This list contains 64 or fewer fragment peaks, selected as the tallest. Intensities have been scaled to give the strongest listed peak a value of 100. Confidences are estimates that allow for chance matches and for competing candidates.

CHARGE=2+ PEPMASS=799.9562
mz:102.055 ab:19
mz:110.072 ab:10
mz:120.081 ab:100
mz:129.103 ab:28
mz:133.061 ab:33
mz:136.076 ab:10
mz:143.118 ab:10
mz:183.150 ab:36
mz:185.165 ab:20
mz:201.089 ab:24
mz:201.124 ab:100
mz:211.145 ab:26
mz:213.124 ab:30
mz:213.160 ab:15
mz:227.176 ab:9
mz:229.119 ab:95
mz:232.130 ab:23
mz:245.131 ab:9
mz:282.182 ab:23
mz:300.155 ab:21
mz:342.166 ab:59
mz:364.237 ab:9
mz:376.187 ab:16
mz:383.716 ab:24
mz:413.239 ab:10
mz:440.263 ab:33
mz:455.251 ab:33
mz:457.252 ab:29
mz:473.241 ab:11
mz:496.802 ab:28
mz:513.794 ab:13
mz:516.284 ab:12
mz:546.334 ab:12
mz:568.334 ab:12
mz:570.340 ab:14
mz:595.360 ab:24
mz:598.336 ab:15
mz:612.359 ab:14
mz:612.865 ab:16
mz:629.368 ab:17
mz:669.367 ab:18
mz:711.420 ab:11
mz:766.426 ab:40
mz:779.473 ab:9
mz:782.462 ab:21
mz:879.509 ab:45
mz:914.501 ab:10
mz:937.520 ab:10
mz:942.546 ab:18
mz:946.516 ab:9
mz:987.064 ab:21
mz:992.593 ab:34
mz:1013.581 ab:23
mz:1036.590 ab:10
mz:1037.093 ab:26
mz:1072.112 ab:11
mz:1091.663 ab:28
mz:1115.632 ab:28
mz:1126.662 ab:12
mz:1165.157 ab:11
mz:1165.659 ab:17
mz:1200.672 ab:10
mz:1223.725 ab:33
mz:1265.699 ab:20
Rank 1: DIFPLAYAIHILVN - 99%
Mods: none; Formula: C78H119N17O19; Precursor mass error: +6.9 ppm; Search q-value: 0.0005; From protein: Conserved hypothetical archaeal protein (MMP0311, Q6M0G0); Stretches of unproven order: D1-I2, A8-I9, H10-L12
Fragment annotation:
ion	m/z
a2	201.124
imm. F	120.081
b2	229.119
y11	1223.725
y1	133.061
y5	595.360
y9	1013.581
int(PLA)	282.182
y2	232.130
y8	942.546
int(PLAYAI)	629.368
b3	376.187
y11^2 isotope	612.865
y11^2	612.359
y10	1126.662
int(PLAYA)	516.284
b4	473.241
imm. H	110.072
imm. Y	136.076
int(IHI)	364.237
y7	779.473

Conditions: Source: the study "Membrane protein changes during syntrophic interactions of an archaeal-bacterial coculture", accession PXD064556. Species listed for the study: Nitratidesulfovibrio vulgaris str. Hildenborough and Methanococcus maripaludis S2. Sample conditions: treatment: monoculture; material: whole cells; medium: CCMA medium, anaerobic, 37 °C; time: stationary phase. Digestion enzyme: trypsin. MS instrument: Orbitrap Exploris 480 | fragmentation: HCD.